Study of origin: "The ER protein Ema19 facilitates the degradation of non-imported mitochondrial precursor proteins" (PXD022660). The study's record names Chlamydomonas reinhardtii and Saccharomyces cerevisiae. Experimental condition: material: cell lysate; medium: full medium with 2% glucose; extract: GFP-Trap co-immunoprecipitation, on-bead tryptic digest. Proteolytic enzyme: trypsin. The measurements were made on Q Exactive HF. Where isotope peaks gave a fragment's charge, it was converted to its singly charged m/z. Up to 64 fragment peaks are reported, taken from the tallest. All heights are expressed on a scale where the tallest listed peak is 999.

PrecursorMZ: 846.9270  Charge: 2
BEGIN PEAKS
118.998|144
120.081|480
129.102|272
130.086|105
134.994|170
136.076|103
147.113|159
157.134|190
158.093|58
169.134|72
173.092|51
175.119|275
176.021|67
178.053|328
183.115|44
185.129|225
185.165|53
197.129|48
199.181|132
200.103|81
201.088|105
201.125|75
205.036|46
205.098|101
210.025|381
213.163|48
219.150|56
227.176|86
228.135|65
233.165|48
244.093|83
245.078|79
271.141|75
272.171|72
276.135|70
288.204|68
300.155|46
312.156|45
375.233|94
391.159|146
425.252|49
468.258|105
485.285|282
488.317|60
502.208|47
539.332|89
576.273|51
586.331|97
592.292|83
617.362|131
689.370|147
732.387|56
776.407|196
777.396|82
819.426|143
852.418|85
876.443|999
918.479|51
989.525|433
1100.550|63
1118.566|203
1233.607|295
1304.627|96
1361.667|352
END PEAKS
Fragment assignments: 175.119 y1; 288.204 y2; 375.233 y3; 488.317 y4; 617.362 y5; 732.387 y6; 819.426 y7; 876.443 y8; 989.525 y9; 1118.566 y10; 1233.607 y11; 1304.627 y12; 1361.667 y13; 185.129 b2; 158.093 y1-NH3; 1100.550 y10-H2O; 157.134 a2; 201.125 int(IS); 205.098 int(FG); 244.093 int(GAD); 245.078 int(DE); 276.135 int(FGA); 300.155 int(ELG); 391.159 int(FGAD); 120.081 imm F
Top candidate: ALFGADELGSDEISIR (almost certain, 99%)
PTMs: none
Error: +1.7 ppm
Bonds covered: 14 of 15
Organism: Saccharomyces cerevisiae
Precursor neutral mass: 1691.839 Da
Residues the ladder does not order: A1-L2